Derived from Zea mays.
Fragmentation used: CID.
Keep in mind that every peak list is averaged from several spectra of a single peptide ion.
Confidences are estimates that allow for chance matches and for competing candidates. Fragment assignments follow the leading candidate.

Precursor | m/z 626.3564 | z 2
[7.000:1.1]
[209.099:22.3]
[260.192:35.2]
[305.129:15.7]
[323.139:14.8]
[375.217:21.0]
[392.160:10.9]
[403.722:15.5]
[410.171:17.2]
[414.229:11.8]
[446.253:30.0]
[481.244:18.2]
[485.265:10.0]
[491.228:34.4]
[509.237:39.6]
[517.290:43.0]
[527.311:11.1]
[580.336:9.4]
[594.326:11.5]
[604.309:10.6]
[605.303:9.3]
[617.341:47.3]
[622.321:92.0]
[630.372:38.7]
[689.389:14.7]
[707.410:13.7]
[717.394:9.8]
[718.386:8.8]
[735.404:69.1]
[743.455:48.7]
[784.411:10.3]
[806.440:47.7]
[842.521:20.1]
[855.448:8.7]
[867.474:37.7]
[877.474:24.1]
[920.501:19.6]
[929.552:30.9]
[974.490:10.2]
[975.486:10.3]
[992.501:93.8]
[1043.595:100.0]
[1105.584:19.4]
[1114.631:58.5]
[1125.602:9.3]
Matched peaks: 260.192 is y2, 375.217 is y3, 446.253 is y4, 517.290 is y5, 630.372 is y6, 743.455 is y7, 842.521 is y8, 929.552 is y9, 1043.595 is y10, 1114.631 is y11, 209.099 is b2, 323.139 is b3, 410.171 is b4, 509.237 is b5, 622.321 is b6, 735.404 is b7, 806.440 is b8, 403.722 is b8²⁺, 877.474 is b9, 992.501 is b10, 1105.584 is b11, 305.129 is b3-H2O, 392.160 is b4-H2O, 491.228 is b5-H2O, 604.309 is b6-H2O, 717.394 is b7-H2O, 718.386 is b7-NH3, 974.490 is b10-H2O, 975.486 is b10-NH3, 481.244 is a5, 594.326 is a6, 707.410 is a7, 617.341 is parent-H2O²⁺, 414.229 is internal-NSVL
Leading candidate: HANSVLLAADLK
Match probability: 99%
Lower-ranked matches: none
Modified residues: none
Calculated monoisotopic mass: 1250.6983 Da
Share of listed intensity explained: 89%
Backbone bonds with an ion: 11 of 11